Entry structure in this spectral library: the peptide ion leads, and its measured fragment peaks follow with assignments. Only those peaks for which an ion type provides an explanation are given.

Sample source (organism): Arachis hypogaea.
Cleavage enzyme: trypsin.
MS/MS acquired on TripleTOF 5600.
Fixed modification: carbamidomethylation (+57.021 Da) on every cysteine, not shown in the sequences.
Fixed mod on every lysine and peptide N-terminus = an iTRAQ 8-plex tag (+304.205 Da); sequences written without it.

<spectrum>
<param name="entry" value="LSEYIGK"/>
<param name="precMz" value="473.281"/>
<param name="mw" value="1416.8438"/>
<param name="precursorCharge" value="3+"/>
<mass>136.08 508.34 634.37 418.30 487.31 797.43 505.33 606.37 616.36 621.42 451.31 305.21 390.30 477.33 102.06 199.07 217.08 784.49</mass>
<i>999 925 705 464 310 245 244 203 173 132 96 84 59 41 36 34 33 22</i>
<assignment>"Y immonium" "y2" "b3" "b1" "b2-18" "b4" "b2" "a3" "b3-18" "y3" "y1" "cleaved tag" "a1" "a2" "E immonium" "int. SE-18" "int. SE" "y4"</assignment>
</spectrum>
Confidence in the match: 0.98

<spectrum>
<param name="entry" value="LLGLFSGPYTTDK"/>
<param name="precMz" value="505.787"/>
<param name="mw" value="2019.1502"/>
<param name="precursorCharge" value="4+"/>
<mass>418.29 588.39 451.31 566.35 531.38 136.07 701.49 667.40 390.30 318.14 848.55 931.49 503.38 992.59 974.59 548.33</mass>
<i>999 878 520 467 265 254 223 190 179 105 99 94 84 80 69 58</i>
<assignment>"b1" "b3" "y1" "y2" "b2" "Y immonium" "b4" "y3" "a1" "int. GPY" "b5" "y5" "a2" "b7" "b7-18" "y2-18"</assignment>
</spectrum>
Confidence in the match: 0.99

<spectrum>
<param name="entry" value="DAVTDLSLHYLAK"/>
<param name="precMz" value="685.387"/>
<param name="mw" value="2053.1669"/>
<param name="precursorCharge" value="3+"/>
<mass>806.41 635.43 451.32 110.07 798.50 1256.67 420.23 491.27 988.51 522.35 1119.62 590.35 305.21 1006.54 1101.63 301.13 136.08 273.14 919.51 710.37 935.56 1603.85 1532.82</mass>
<i>999 955 937 918 668 592 583 531 488 381 306 282 215 209 203 178 174 170 166 156 149 111 111</i>
<assignment>"b5" "y3" "y1" "H immonium" "y4" "b9" "b1" "b2" "b7-18" "y2" "b8" "b3" "cleaved tag" "b7" "b8-18" "int. HY" "Y immonium" "int. HY-28" "b6" "b10(2+)" "y5" "b12" "b11"</assignment>
</spectrum>
Confidence in the match: 0.99